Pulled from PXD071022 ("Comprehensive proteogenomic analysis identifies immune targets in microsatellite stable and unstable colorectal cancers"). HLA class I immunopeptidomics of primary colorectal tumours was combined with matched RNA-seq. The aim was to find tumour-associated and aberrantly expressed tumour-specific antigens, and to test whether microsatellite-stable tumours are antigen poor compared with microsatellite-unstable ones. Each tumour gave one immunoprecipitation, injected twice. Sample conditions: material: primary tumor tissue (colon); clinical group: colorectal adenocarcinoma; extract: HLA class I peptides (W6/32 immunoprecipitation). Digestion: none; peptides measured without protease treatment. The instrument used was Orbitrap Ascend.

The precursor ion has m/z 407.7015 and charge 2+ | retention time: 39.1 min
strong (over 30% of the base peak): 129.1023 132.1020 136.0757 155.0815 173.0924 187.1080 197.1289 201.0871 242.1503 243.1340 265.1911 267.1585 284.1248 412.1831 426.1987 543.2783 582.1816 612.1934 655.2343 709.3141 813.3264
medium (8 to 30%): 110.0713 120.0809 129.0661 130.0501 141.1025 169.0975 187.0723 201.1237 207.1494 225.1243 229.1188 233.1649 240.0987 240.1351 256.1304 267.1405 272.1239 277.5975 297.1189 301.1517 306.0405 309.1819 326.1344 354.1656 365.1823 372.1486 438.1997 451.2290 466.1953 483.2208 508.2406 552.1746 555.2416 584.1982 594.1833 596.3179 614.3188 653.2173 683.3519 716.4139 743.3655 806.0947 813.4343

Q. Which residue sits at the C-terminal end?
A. L/I, that is, leucine or isoleucine.

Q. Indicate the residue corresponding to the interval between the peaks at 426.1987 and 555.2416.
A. Difference 129.0429, in line with glutamate (E) (residue mass 129.0426).

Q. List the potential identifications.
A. AEAPGEQL, highly likely

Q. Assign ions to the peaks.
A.
132.1020  y(1)
173.0924  a(2)
201.0871  b(2)
242.1503  y(2)-H2O
243.1340  y(2)-NH3
272.1239  b(3)
284.1248  int. PGE
412.1831  int. PGEQ
426.1987  b(5)
543.2783  y(5)
555.2416  b(6)
614.3188  y(6)

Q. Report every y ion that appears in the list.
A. y1, y5 and y6.

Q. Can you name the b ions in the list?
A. b2, b3, b5 and b6.